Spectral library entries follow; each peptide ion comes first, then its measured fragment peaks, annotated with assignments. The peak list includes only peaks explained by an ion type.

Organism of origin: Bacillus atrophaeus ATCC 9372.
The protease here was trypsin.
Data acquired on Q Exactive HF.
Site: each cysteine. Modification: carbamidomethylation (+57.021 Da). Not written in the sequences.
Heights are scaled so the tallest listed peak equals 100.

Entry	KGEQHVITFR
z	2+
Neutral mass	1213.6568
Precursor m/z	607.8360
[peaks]
84.081 → 100.0 immonium K-17
110.072 → 15.6 immonium H
175.119 → 46.8 y1
297.156 → 17.3 b3-18
315.166 → 14.4 b3
322.187 → 9.5 y2
386.725 → 14.3 y6^2
423.234 → 36.2 y3
426.197 → 13.5 b4-17
441.750 → 12.0 y7-18^2
442.250 → 12.0 y7-18^2+i
506.274 → 11.0 y8-18^2
515.278 → 9.5 y8^2
535.276 → 10.6 y9-17^2
536.321 → 75.4 y4
543.788 → 68.1 y9^2
580.280 → 23.7 b5
598.827 → 20.1 parent-18^2
599.322 → 86.3 parent-17^2
635.387 → 73.1 y5
651.360 → 12.3 a6
679.356 → 25.0 b6
772.445 → 96.6 y6
792.436 → 13.2 b7
900.502 → 41.7 y7
1029.547 → 9.4 y8
1040.554 → 11.6 b9
1086.566 → 60.1 y9
Confidence in the match: 0.99